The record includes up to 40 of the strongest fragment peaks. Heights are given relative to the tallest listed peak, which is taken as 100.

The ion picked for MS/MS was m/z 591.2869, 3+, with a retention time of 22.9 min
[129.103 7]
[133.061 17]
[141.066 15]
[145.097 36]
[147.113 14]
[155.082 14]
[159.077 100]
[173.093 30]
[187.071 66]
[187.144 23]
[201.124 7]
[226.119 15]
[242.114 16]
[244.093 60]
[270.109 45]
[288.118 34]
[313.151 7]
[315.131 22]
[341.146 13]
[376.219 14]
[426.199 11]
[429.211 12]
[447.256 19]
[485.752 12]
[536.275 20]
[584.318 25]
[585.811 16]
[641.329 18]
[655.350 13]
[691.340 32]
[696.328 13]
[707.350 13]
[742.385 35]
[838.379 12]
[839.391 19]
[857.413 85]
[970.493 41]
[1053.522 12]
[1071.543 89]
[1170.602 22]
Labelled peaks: {"129.103": "y1-H2O", "145.097": "int. AT-CO", "147.113": "y1", "155.082": "int. AT-H2O", "159.077": "a2", "173.093": "int. AT", "187.071": "b2", "201.124": "int. VT", "244.093": "int. DQ", "270.109": "b3-H2O", "288.118": "b3", "315.131": "int. ADQ", "341.146": "b4-H2O", "376.219": "y3", "429.211": "y8++", "447.256": "y4", "485.752": "y9++", "536.275": "y10++", "584.318": "y5", "585.811": "y11++", "641.329": "y12-NH3++", "655.350": "y6", "707.350": "y13++", "742.385": "y7", "839.391": "y8-H2O", "857.413": "y8", "970.493": "y9", "1053.522": "y10-H2O", "1071.543": "y10", "1170.602": "y11"}
Assignment: DATADQVTIDSAHATQK, probability 0.99
Modifications: none; Chemical formula: C72H118N22O30; Share of listed intensity explained: 85%; Backbone bonds with an ion: 13 of 16

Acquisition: Enzyme: trypsin. Acquisition instrument: Q Exactive HF.